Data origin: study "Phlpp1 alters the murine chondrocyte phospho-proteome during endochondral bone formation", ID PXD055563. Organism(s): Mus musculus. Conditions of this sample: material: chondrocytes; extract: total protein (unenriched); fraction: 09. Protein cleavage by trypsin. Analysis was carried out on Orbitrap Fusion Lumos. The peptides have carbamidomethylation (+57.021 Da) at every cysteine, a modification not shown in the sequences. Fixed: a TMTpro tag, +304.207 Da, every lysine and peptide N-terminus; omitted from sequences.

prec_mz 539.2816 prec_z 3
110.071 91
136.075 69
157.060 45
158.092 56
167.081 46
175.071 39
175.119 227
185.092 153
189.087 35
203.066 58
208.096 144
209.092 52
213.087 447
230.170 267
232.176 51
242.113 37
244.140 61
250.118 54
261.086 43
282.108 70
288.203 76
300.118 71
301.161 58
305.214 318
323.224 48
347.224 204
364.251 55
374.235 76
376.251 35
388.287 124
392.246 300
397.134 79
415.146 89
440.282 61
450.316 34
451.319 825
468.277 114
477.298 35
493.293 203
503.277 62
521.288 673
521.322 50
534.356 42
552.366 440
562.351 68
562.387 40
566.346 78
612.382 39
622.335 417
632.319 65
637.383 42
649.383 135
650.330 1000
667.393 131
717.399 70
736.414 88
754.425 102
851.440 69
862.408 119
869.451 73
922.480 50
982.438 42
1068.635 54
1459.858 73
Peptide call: SEEPDSDTK - 99%
PTMs: only the fixed ones
Chemical formula: C55[13C]14H112N12[15N]4O27
Precursor mass error: -0.3 ppm
Explained intensity: 68%
Backbone bonds with an ion: 8 of 8
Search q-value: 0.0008
Source protein: E3 SUMO-protein ligase RanBP2 (Ranbp2, Q9ERU9)
Location: 2628-2636
Organism: Mus musculus
Measured neutral mass: 1614.823 Da
Fragment matches: 175.071 internal DS-CO, 185.092 internal PD-CO, 203.066 internal DS, 213.087 internal PD, 282.108 internal PDS-H2O, 300.118 internal PDS, 305.214 whole tag, 364.251 a1, 392.246 b1, 415.146 internal PDSD, 451.319 y1, 493.293 a2, 503.277 b2-H2O, 521.288 b2, 534.356 y2-H2O, 552.366 y2, 622.335 a3, 632.319 b3-H2O, 649.383 y3-H2O, 650.330 b3, 667.393 y3, 736.414 y4-H2O, 754.425 y4, 851.440 y5-H2O, 862.408 b5, 869.451 y5